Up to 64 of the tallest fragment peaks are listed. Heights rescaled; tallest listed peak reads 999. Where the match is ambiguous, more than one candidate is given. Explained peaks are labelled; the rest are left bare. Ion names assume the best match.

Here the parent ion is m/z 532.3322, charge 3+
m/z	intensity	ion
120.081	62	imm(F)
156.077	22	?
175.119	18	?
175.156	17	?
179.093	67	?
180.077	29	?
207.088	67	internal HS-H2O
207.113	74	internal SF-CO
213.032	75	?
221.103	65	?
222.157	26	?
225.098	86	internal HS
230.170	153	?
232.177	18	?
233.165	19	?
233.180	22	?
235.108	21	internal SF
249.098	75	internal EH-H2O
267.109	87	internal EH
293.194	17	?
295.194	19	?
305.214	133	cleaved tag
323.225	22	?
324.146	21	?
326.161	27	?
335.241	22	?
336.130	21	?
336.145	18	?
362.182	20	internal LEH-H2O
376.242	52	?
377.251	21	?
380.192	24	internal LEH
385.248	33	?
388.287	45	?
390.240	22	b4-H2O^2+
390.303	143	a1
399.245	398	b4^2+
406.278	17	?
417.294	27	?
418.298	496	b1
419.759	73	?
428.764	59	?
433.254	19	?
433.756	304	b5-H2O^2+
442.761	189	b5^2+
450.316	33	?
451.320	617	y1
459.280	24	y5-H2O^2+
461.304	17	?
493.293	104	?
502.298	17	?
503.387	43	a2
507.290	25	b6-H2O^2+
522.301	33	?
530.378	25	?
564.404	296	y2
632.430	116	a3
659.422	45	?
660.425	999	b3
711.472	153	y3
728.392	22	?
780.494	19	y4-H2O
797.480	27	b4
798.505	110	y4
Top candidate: [+304.2071]-LLEHSFIK[+304.2071] (99%)
PTMs: a TMTpro tag on the N-terminus and a TMTpro tag on K8 | Molecular formula: C63[13C]14H125N13[15N]4O18 | Mass error: +0.5 ppm | Matched intensity: 78% | Neutral mass: 1593.975 Da | Order not shown by the fragments: L2-E3

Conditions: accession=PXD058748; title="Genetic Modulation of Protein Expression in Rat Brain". The sample comes from Rattus norvegicus. Sample details: material: whole brain. The proteins were cleaved with trypsin. MS instrument: Orbitrap Fusion | fragmentation: HCD.